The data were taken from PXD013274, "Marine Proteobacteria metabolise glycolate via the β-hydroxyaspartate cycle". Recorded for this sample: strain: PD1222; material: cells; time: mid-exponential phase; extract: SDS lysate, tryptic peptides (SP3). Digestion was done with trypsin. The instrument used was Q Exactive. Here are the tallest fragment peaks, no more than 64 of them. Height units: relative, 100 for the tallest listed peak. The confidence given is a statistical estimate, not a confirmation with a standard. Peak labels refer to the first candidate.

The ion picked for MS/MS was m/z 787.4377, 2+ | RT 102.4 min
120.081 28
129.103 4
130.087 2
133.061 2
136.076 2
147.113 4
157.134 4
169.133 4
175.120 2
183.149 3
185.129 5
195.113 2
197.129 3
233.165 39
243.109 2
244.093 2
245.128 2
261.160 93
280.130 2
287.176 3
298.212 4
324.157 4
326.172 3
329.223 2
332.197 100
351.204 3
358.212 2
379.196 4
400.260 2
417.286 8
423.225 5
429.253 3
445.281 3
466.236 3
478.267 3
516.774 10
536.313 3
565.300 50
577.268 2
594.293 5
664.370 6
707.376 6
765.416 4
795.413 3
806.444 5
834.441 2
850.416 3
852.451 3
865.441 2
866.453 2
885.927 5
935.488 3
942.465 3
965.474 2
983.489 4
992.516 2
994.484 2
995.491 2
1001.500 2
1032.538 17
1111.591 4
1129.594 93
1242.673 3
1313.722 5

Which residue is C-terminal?
It is lysine (K).

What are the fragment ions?
147.11,y1 +K
466.24,y4 +TSM
594.29,y5 +Q
707.38,y6 +L
806.44,y7 +V
935.49,y8 +E
1032.54,y9 +P
516.77,y9++
1129.59,y10 +P
565.30,y10++
1242.67,y11 +L
1313.72,y12 +A
261.16,b2 +FL
332.20,b3 +A
445.28,b4 +L
129.10,y1-H2O
130.09,y1-NH3
577.27,y5-NH3
1111.59,y10-H2O
233.17,a2
417.29,a4
157.13,internal LA-CO
185.13,internal LA
195.11,internal PP
298.21,internal LAL
324.16,internal PPE
326.17,internal PEV
423.23,internal PPEV
664.37,internal PPEVLQ
120.08,immonium F

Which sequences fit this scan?
FLALPPEVLQTSMK
Est. probability: 99%

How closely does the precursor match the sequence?
Calculated m/z 787.4366 implies an error of +1.5 ppm.

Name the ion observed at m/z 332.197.
m/z 332.197 = b3; the first 3 residues (FLA), charge 1+.

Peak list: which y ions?
y1, y4, y5, y6, y7, y8, y9, y10, y11 and y12.